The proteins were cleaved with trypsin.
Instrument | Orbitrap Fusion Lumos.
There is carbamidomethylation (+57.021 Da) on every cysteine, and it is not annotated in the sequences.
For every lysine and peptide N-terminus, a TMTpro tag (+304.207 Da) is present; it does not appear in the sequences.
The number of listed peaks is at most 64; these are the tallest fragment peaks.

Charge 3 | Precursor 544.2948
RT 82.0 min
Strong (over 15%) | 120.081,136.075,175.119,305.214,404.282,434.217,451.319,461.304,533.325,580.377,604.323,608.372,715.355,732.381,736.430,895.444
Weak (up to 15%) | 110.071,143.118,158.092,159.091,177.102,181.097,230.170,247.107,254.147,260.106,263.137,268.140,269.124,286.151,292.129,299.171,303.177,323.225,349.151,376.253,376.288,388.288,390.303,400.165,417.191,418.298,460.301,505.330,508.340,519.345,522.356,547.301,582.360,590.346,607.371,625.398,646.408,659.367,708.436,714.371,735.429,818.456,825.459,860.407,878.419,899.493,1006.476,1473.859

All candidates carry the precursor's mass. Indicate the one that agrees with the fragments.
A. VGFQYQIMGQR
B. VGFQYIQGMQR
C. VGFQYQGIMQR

C
The counts of b and y ions that match are 10 for A, 10 for B and 12 for C.

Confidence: 0.99
Fragment assignments: 175.119 = y1 +R, 303.177 = y2 +Q, 434.217 = y3 +M, 547.301 = y4 +I, 604.323 = y5 +G, 732.381 = y6 +Q, 895.444 = y7 +Y, 404.282 = b1 +V, 461.304 = b2 +G, 608.372 = b3 +F, 736.430 = b4 +Q, 899.493 = b5 +Y, 158.092 = y1-NH3, 286.151 = y2-NH3, 417.191 = y3-NH3, 715.355 = y6-NH3, 878.419 = y7-NH3, 1006.476 = y8-NH3, 376.288 = a1, 580.377 = a3, 708.436 = a4, 260.106 = internal MQ, 292.129 = internal QY, 299.171 = internal QGI, 349.151 = internal YQG, 120.081 = imm(F), 136.075 = imm(Y), 305.214 = whole tag